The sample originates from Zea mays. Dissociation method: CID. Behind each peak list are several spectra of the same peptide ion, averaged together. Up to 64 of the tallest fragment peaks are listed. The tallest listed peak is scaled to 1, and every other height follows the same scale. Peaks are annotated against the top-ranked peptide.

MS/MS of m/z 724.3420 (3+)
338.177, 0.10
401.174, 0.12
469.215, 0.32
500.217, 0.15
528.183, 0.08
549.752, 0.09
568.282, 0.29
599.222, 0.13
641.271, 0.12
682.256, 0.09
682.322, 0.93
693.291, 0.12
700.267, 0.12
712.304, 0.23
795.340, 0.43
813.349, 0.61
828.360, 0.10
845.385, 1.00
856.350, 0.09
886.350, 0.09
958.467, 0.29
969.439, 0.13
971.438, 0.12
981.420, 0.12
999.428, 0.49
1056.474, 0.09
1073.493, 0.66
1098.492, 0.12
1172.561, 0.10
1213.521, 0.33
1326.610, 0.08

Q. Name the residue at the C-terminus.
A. Arginine (R).

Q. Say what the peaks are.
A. 338.177 y2; 469.215 y3; 568.282 y4; 682.322 y5; 845.385 y6; 958.467 y7; 1073.493 y8; 1172.561 y9; 641.271 b6; 712.304 b7; 813.349 b8; 999.428 b9; 1098.492 b10; 1213.521 b11; 1326.610 b12; 828.360 y6-NH3; 1056.474 y8-NH3; 795.340 b8-H2O; 981.420 b9-H2O; 971.438 a9; 401.174 internal WVD; 528.183 internal PGDEE; 599.222 internal PGDEEA

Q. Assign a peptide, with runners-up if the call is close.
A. IPGDEEATWVDLYNVMYR
Confidence: 0.99

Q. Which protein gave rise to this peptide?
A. ATP-dependent Clp protease proteolytic subunit (clpP, P26567), residues 12 to 29.

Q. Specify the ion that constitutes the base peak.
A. m/z 845.385 is assigned as y6, that is, the last 6 residues (YNVMYR), charge 1+.

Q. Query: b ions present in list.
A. b6, b7, b8, b9, b10, b11 and b12.

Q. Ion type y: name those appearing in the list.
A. y2, y3, y4, y5, y6, y7, y8 and y9.